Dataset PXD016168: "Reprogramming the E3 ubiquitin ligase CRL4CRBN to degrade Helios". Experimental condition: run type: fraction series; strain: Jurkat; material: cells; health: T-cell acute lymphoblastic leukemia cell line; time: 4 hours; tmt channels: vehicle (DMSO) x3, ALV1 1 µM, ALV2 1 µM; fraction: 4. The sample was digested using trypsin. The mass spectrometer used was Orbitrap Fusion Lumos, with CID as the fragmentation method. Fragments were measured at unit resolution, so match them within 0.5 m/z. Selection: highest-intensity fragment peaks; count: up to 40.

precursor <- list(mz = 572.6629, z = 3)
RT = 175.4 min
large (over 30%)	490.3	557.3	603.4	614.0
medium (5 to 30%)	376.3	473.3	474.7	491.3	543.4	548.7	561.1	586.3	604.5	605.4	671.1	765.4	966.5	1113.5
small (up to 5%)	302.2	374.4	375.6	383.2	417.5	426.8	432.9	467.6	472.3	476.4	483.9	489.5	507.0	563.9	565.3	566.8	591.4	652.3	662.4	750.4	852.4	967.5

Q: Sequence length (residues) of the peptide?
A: Peptide length = 11 residues.

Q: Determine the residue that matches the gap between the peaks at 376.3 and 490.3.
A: Gap: 114.0 | Match: asparagine (N) | Residue mass: 114.0

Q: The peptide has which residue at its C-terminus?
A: Lysine, symbol K.

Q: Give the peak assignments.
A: 376.3 y1 +K[TMT6plex] | 490.3 y2 +N | 603.4 y3 +L | 302.2 y3²⁺ | 750.4 y4 +F | 432.9 y5²⁺ +N | 476.4 y6²⁺ +S | 565.3 b3 +[TMT6plex]-STF | 652.3 b4 +S | 765.4 b5 +I | 383.2 b5²⁺ | 852.4 b6 +S | 426.8 b6²⁺ | 966.5 b7 +N | 483.9 b7²⁺ | 1113.5 b8 +F | 557.3 b8²⁺ | 614.0 b9²⁺ +L | 472.3 y2-H2O | 473.3 y2-NH3 | 586.3 y3-NH3 | 474.7 b7-H2O²⁺ | 491.3 y2+i | 604.5 y3+i | 967.5 b7+i

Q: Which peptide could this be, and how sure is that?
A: [TMT6plex]-STFSISNFLNK[TMT6plex]
Posterior probability: 99%
Lower-ranked matches: none